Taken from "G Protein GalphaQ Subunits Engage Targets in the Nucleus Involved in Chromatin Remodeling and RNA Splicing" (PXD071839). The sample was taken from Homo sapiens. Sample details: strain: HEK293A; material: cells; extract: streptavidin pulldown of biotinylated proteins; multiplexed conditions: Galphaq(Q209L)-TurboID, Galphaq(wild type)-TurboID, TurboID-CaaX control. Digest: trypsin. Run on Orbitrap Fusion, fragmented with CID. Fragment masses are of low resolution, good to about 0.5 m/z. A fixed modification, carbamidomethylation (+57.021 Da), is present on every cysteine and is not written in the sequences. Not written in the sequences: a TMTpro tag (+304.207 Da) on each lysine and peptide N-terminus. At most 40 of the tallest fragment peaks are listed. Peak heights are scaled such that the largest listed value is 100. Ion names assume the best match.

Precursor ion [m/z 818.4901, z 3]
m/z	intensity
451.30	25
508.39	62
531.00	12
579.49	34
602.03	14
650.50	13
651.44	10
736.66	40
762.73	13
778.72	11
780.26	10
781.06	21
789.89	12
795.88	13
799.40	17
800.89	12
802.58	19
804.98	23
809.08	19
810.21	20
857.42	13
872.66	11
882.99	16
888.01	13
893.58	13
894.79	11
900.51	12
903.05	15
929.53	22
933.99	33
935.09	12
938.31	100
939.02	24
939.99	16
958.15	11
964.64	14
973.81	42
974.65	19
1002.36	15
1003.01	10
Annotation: y(1) 451.30, y(2) 508.39, y(3) 579.49, b(9)++ 602.03, y(4) 650.50, b(12)-H2O++ 736.66, y(5) 778.72, b(13)++ 781.06, b(5)-H2O 802.58, y(6) 893.58, b(16)++ 938.31, y(7) 964.64, b(17)++ 973.81, b(18)++ 1002.36
First choice: SLTTLGLVISSLADQAAGK, 90%
Monoisotopic mass: 2452.4398 Da; Matched intensity: 51%; Backbone bonds with an ion: 8 of 18; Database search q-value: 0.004; Taxon: Homo sapiens; Measured neutral mass: 2452.448 Da